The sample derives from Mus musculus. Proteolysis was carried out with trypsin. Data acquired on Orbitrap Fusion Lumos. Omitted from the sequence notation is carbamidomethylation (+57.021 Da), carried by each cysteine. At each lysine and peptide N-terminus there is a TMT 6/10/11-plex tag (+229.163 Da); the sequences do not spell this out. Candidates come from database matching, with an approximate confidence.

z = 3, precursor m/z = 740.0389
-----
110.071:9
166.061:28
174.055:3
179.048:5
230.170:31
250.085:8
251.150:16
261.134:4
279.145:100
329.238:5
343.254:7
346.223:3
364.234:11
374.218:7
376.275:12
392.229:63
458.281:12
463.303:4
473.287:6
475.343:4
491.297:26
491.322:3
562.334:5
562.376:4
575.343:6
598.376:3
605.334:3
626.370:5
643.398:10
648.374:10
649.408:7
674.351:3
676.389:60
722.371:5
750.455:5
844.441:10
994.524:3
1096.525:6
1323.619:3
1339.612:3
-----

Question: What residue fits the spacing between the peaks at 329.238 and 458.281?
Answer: Gap: 129.043 | Match: glutamate (E) | Residue mass: 129.043

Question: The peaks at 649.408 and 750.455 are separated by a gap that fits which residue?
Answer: Measured gap 101.047 versus residue mass 101.048: a match to threonine (T).

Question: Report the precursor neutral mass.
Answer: The neutral mass is 2217.095 Da, from (m/z − 1.00728) × 3.

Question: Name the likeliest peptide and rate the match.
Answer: VEPAW(+31.99)HDQDETSSVK [0.90]

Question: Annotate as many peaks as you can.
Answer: 376.275 -> y1 | 475.343 -> y2 | 562.376 -> y3 | 649.408 -> y4 | 750.455 -> y5 | 994.524 -> y7 | 329.238 -> b1 | 458.281 -> b2 | 626.370 -> b4 | 844.441 -> b5 | 1096.525 -> b7 | 1339.612 -> b9 | 598.376 -> a4 | 110.071 -> H immonium | 230.170 -> cleaved tag

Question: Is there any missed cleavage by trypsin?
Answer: Zero.

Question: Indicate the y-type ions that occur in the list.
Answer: y1, y2, y3, y4, y5 and y7.

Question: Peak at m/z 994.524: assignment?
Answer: m/z 994.524 is assigned as y7, that is, the last 7 residues (DETSSVK), charge 1+.